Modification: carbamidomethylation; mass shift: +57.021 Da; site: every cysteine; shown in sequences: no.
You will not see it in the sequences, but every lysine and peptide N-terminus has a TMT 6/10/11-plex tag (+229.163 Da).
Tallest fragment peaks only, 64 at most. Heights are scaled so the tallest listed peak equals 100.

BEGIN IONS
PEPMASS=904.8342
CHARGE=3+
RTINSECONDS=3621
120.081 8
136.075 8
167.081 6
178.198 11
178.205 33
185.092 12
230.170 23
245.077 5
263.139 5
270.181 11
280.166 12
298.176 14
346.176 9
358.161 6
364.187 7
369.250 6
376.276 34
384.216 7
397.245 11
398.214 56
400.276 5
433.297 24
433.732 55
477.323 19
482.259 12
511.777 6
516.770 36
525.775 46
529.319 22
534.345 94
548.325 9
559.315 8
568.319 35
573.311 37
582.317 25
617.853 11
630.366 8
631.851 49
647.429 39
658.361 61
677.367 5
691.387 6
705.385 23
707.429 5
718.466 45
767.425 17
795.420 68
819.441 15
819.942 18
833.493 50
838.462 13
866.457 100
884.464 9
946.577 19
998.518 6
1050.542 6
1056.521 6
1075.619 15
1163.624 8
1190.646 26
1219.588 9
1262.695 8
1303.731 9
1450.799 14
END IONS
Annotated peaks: {"120.08": "imm F", "167.08": "internal PS-H2O", "185.09": "internal PS", "230.17": "intact tag", "245.08": "internal DE", "280.17": "internal PSI-H2O", "298.18": "internal PSI", "358.16": "internal IDE", "376.28": "y1", "397.25": "internal PSIV", "398.21": "b5++", "400.28": "b2", "433.73": "b6++", "477.32": "y2", "482.26": "b7++", "516.77": "b8-H2O++", "525.78": "b8++", "529.32": "b3", "534.35": "y3", "573.31": "b9-H2O++", "582.32": "b9++", "630.37": "a4", "631.85": "b10++", "647.43": "y4", "658.36": "b4", "705.39": "b11++", "718.47": "y5", "767.43": "a5", "795.42": "b5", "819.44": "b13++", "819.94": "b13++ 13C", "833.49": "y6", "838.46": "a6", "866.46": "b6", "946.58": "y7", "1050.54": "b8", "1075.62": "y8", "1163.62": "b9", "1190.65": "y9", "1262.70": "b10", "1303.73": "y10", "1450.80": "y11"}
Match: VAEEHAPSIVFIDEIDAIGTK
Reliability: very strong, 99%
Mods: only the fixed ones | Elemental formula: C117[13C]8H200N26[15N]2O38 | Calculated monoisotopic mass: 2711.4787 Da | Precursor mass error: +0.7 ppm | Explained intensity: 83% | Backbone bonds with an ion: 19 of 20 | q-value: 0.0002 | Protein: 26S proteasome regulatory subunit 4 (Psmc1, P62192) | Location: 273-293 | Taxon: Mus musculus | Neutral mass: 2711.481 Da

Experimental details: Origin (species): Mus musculus. Conditions of this sample: run type: fraction series; material: liver; genotype: Hlcs floxed; time: 24 h fasted; tmt mix: eGFP-injected control and iCre-injected Hlcs liver knockout; fraction: 1. Digestion: trypsin. Mass spectrometer Orbitrap Fusion Lumos, fragmentation HCD.